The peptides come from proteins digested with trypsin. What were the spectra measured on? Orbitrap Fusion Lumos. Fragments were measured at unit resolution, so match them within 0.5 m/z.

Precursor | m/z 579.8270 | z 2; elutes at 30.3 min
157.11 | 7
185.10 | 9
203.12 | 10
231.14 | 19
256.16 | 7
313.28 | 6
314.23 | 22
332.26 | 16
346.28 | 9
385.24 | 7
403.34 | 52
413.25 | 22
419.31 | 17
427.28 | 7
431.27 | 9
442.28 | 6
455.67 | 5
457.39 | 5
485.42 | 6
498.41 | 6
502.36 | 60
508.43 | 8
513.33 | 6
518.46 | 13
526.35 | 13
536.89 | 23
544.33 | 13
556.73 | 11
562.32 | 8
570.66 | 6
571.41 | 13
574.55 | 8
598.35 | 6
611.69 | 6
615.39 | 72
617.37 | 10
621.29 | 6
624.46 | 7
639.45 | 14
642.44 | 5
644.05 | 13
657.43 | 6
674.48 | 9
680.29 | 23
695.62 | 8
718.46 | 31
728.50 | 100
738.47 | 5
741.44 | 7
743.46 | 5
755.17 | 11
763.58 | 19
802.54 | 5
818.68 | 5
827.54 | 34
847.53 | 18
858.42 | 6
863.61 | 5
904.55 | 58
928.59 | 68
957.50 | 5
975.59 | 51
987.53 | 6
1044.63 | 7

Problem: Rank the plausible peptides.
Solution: TETVLLVGGGGR
Chance of being right: 99%

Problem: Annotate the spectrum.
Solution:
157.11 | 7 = y1-H2O
185.10 | 9 = ?
203.12 | 10 = a2
231.14 | 19 = b2
256.16 | 7 = ?
313.28 | 6 = ?
314.23 | 22 = b3-H2O
332.26 | 16 = b3
346.28 | 9 = y4
385.24 | 7 = y5-H2O
403.34 | 52 = y5
413.25 | 22 = b4-H2O
419.31 | 17 = ?
427.28 | 7 = ?
431.27 | 9 = b4
442.28 | 6 = ?
455.67 | 5 = ?
457.39 | 5 = ?
485.42 | 6 = ?
498.41 | 6 = ?
502.36 | 60 = y6
508.43 | 8 = ?
513.33 | 6 = ?
518.46 | 13 = ?
526.35 | 13 = b5-H2O
536.89 | 23 = ?
544.33 | 13 = b5
556.73 | 11 = ?
562.32 | 8 = ?
570.66 | 6 = ?
571.41 | 13 = ?
574.55 | 8 = ?
598.35 | 6 = y7-NH3
611.69 | 6 = ?
615.39 | 72 = y7
617.37 | 10 = ?
621.29 | 6 = ?
624.46 | 7 = ?
639.45 | 14 = b6-H2O
642.44 | 5 = ?
644.05 | 13 = ?
657.43 | 6 = b6
674.48 | 9 = ?
680.29 | 23 = ?
695.62 | 8 = ?
718.46 | 31 = ?
728.50 | 100 = y8
738.47 | 5 = b7-H2O
741.44 | 7 = ?
743.46 | 5 = ?
755.17 | 11 = ?
763.58 | 19 = ?
802.54 | 5 = ?
818.68 | 5 = ?
827.54 | 34 = y9
847.53 | 18 = ?
858.42 | 6 = ?
863.61 | 5 = ?
904.55 | 58 = ?
928.59 | 68 = y10
957.50 | 5 = ?
975.59 | 51 = ?
987.53 | 6 = ?
1044.63 | 7 = ?